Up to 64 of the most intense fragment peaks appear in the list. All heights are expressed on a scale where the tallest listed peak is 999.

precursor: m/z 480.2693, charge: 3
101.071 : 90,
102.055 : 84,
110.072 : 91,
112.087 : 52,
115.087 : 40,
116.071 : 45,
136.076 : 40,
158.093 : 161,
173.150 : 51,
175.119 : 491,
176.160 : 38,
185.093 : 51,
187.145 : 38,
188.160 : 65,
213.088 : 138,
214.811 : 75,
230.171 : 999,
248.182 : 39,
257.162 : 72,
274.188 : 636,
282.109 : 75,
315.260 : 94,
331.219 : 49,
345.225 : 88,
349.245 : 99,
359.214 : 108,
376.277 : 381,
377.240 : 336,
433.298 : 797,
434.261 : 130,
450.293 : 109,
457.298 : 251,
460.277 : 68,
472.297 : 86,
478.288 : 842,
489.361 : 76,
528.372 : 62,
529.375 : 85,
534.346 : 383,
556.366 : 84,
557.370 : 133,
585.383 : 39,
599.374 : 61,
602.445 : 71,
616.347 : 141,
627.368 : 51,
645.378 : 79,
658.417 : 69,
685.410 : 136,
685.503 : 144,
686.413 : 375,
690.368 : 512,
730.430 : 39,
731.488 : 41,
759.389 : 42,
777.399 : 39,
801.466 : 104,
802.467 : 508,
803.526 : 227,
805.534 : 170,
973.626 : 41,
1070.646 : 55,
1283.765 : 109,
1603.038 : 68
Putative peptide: (tmt)-FTPDSQTGK(tmt)
Match confidence: very strong, 99%
PTMs: a TMT 6/10/11-plex tag on the N-terminus and a TMT 6/10/11-plex tag on K9; Calculated mass: 1437.7869 Da; Backbone bonds with an ion: 7 of 8; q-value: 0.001; Protein's organism: Homo sapiens; Measured neutral mass: 1437.786 Da
Peak identities:
101.071 : 90 immonium Q,
102.055 : 84 ?,
110.072 : 91 ?,
112.087 : 52 ?,
115.087 : 40 ?,
116.071 : 45 ?,
136.076 : 40 ?,
158.093 : 161 ?,
173.150 : 51 ?,
175.119 : 491 ?,
176.160 : 38 ?,
185.093 : 51 ?,
187.145 : 38 ?,
188.160 : 65 ?,
213.088 : 138 ?,
214.811 : 75 ?,
230.171 : 999 intact tag,
248.182 : 39 ?,
257.162 : 72 ?,
274.188 : 636 ?,
282.109 : 75 ?,
315.260 : 94 ?,
331.219 : 49 ?,
345.225 : 88 ?,
349.245 : 99 a1,
359.214 : 108 ?,
376.277 : 381 y1,
377.240 : 336 b1,
433.298 : 797 y2,
434.261 : 130 ?,
450.293 : 109 a2,
457.298 : 251 ?,
460.277 : 68 b2-18,
472.297 : 86 ?,
478.288 : 842 b2,
489.361 : 76 ?,
528.372 : 62 ?,
529.375 : 85 ?,
534.346 : 383 y3,
556.366 : 84 ?,
557.370 : 133 ?,
585.383 : 39 ?,
599.374 : 61 ?,
602.445 : 71 ?,
616.347 : 141 ?,
627.368 : 51 ?,
645.378 : 79 y4-17,
658.417 : 69 ?,
685.410 : 136 ?,
685.503 : 144 ?,
686.413 : 375 ?,
690.368 : 512 b4,
730.430 : 39 ?,
731.488 : 41 ?,
759.389 : 42 b5-18,
777.399 : 39 b5,
801.466 : 104 ?,
802.467 : 508 ?,
803.526 : 227 ?,
805.534 : 170 ?,
973.626 : 41 ?,
1070.646 : 55 ?,
1283.765 : 109 ?,
1603.038 : 68 ?

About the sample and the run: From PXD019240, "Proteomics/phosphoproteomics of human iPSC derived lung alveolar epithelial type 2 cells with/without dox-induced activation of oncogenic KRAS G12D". Organism: Homo sapiens. The sample: strain: iPSC line with NKX2-1 GFP and SFTPC tdTomato reporters; material: iPSC-derived alveolar epithelial type 2 cells; genotype: doxycycline-inducible KRAS G12D in AAVS1; extract: whole proteome; tmt mix: doxycycline vs vehicle. Enzyme used for proteolysis: trypsin. Data were collected on Q Exactive HF-X. Fragment peaks have been charge-reduced to 1+ wherever their charge could be determined.